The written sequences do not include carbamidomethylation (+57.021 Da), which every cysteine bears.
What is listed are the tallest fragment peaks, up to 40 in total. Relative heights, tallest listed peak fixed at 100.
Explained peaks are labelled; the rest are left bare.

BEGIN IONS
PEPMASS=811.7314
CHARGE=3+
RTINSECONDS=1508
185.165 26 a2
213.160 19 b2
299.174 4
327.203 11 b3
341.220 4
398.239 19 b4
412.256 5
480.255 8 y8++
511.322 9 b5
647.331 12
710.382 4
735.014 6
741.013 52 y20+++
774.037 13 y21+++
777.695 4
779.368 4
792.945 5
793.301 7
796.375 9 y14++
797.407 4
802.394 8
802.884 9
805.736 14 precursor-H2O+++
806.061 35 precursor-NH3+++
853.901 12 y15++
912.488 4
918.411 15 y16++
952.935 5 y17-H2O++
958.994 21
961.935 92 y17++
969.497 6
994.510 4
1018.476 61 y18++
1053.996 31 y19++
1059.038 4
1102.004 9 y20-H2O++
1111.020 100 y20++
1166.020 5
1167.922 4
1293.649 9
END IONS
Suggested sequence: LVNALSEDTGHSSYPSHRSFTK
Estimated probability: 0.90
Modifications: none
Calculated mass: 2432.1721 Da
Neutral mass: 2432.172 Da
Order not fixed by the main ion series: T9-Y14, P15-K22

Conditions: The experiment used HCD for fragmentation. The peptides are synthetic standards.